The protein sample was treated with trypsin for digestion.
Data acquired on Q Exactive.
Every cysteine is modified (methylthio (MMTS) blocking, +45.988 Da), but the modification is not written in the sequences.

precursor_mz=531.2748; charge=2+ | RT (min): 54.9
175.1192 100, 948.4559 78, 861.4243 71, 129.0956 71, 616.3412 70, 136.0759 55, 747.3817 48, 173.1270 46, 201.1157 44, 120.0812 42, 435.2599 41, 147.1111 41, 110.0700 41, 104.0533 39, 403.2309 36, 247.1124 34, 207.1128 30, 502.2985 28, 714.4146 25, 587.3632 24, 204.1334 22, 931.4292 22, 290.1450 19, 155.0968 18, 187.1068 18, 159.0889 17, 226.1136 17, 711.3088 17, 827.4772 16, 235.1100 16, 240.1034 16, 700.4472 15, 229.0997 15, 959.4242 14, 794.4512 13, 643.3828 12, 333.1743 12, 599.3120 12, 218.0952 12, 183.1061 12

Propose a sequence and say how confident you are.
LSNMNVIDR
P(correct): 99%
Could also be: none

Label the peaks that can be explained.
  175.1192 y1
  948.4559 y8
  861.4243 y7
  616.3412 y5
  747.3817 y6
  173.1270 a2
  104.0533 imm M
  403.2309 y3
  502.2985 y4
  931.4292 y8-NH3
  290.1450 y2
  599.3120 y5-NH3